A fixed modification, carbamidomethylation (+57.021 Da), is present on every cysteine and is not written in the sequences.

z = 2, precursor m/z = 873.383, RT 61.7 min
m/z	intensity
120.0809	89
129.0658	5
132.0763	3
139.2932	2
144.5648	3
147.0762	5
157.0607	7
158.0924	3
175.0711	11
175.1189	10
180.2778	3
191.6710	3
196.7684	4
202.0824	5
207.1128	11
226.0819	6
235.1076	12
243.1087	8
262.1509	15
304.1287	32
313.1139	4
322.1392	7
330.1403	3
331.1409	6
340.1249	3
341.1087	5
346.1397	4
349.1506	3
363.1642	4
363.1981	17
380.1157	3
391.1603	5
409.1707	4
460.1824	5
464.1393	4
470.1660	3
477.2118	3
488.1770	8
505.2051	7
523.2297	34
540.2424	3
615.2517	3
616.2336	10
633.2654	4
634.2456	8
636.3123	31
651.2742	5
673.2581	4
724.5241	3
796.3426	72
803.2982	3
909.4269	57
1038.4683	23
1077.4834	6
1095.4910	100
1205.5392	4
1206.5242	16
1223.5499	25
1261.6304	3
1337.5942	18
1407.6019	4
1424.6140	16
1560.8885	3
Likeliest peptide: SSFSNQGEICLCTSR
Confidence: confident
Other candidates: none
Modifications: only the fixed ones
Chemical formula: C69H112N22O27S2
Theoretical neutral mass: 1744.7509 Da
Bonds covered: 12 of 14
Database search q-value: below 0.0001
Observed mass: 1744.751 Da
Marked peaks: 120.0809 -> F immonium, 147.0762 -> a2, 157.0607 -> b2-H2O, 158.0924 -> y1-NH3, 175.0711 -> b2, 175.1189 -> y1, 202.0824 -> int(SN), 207.1128 -> int(SF-CO), 235.1076 -> int(SF), 243.1087 -> int(NQ), 262.1509 -> y2, 304.1287 -> b3-H2O, 322.1392 -> b3, 330.1403 -> int(SNQ), 331.1409 -> int(FSN-H2O), 349.1506 -> int(FSN), 363.1981 -> y3, 391.1603 -> b4-H2O, 409.1707 -> b4, 460.1824 -> int(GEIC), 477.2118 -> int(FSNQ), 505.2051 -> b5-H2O, 523.2297 -> y4, 633.2654 -> b6-H2O, 634.2456 -> b6-NH3, 636.3123 -> y5, 651.2742 -> b6, 796.3426 -> y6, 909.4269 -> y7, 1038.4683 -> y8, 1077.4834 -> y9-H2O, 1095.4910 -> y9, 1337.5942 -> y11, 1407.6019 -> y12-NH3, 1424.6140 -> y12

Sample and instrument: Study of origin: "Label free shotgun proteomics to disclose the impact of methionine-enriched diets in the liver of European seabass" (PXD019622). Species sampled: Dicentrarchus labrax. Conditions of this sample: material: liver; time: 85 days of feeding. Digestion: trypsin. The spectra were recorded on Q Exactive.